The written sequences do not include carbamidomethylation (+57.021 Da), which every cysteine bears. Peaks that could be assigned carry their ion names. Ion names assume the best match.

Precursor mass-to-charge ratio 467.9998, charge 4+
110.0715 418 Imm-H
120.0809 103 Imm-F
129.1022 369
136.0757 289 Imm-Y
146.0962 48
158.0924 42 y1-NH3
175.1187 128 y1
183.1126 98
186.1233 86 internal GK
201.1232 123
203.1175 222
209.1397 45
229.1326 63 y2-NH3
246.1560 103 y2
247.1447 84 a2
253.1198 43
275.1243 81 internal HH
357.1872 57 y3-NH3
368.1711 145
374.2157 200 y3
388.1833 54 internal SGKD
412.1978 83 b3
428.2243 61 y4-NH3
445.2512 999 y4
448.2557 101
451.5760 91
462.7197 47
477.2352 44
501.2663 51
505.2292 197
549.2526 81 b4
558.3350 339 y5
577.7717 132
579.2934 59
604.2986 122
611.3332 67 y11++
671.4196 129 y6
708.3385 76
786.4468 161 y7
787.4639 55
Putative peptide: (+26.02)-TFHHVYSGKDLIAQAR, probability 0.85
Mods: an acetaldehyde adduct on the N-terminus
Theoretical neutral mass: 1867.9693 Da
Precursor error: +0.4 ppm
Intensity explained: 64%
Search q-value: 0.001
Stretches of unproven order: T1-H3, Y6-K9

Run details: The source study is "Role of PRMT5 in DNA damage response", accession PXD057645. The sample derives from Homo sapiens. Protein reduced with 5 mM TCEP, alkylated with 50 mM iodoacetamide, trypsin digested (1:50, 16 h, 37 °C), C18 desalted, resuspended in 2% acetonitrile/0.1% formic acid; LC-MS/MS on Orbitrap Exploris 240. enzyme=trypsin. Setup: Orbitrap Exploris 240, HCD.